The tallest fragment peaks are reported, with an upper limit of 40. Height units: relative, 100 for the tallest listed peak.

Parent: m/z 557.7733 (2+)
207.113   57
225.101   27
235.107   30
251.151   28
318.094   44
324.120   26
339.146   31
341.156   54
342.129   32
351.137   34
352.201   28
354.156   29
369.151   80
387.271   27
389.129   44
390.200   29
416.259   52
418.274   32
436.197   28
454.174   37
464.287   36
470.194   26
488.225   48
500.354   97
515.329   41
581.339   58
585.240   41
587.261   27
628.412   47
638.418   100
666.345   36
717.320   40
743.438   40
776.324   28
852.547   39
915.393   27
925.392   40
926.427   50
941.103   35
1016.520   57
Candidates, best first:
1) SFVDSDAFVK [90%]
Modified residues: none | Formula: C51H75N11O17 | Mass error: -2.0 ppm | Bond coverage: 3 of 9 | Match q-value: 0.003 | Observed mass: 1113.532 Da | Order not fixed by the main ion series: S1-F2, V3-D4, S5-D6, A7-K10
Peak assignments: 207.113: a2, 235.107: b2, 464.287: y4, 666.345: y6

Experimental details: Sample organism: Arabidopsis thaliana. Sample conditions: extract: IgG bead affinity purification, in-gel tryptic digest. The peptides come from proteins digested with trypsin. The mass spectrometer used for acquisition was maXis.